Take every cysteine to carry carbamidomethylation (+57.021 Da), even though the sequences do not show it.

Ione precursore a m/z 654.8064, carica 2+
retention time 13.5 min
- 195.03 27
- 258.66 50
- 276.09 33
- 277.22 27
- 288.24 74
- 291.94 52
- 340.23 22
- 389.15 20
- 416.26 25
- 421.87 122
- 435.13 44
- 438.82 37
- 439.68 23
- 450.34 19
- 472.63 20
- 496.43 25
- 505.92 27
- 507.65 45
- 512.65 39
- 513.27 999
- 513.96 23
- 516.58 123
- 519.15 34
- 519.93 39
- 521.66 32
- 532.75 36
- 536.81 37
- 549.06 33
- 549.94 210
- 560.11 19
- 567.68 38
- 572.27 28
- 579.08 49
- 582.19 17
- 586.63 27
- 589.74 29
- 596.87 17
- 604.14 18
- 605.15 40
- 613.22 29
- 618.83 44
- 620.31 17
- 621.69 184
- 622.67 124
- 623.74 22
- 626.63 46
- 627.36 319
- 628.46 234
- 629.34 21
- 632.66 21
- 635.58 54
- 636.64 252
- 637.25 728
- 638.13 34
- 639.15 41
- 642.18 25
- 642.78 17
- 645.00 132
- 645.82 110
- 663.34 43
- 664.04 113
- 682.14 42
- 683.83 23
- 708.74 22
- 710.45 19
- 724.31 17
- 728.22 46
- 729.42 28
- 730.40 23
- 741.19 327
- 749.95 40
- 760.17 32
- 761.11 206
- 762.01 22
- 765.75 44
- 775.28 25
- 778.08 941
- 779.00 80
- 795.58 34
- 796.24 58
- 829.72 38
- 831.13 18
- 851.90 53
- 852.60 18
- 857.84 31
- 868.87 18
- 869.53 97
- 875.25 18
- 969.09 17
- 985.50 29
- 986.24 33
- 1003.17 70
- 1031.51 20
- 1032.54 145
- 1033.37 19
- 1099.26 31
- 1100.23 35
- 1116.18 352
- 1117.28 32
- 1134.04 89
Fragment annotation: 288.24 is y2+; 416.26 is y3+; 513.27 is y4+; 627.36 is y5+; 741.19 is y6+; 869.53 is y7+; 1032.54 is y8+; 516.58 is y8++; 682.14 is b5+; 796.24 is b6+; 1033.37 is y8+ M+1
Rank 1: EM(ox)YQNNPQLR (confidence 99%)
Error: +4.1 ppm
Intensity explained: 27%
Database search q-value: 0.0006
Precursor neutral mass: 1307.598 Da

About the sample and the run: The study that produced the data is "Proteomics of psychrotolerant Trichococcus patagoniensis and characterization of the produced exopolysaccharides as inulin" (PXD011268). This sample is of Trichococcus patagoniensis origin. Sample conditions: strain: DSM 18806T; material: cells; treatment: growth at 0 °C; extract: French press lysate, in-gel tryptic digest; fraction: gel slice c. Digestion of the proteins employed trypsin. Measured on LTQ Orbitrap (CID). Fragment masses are of low resolution, good to about 0.5 m/z.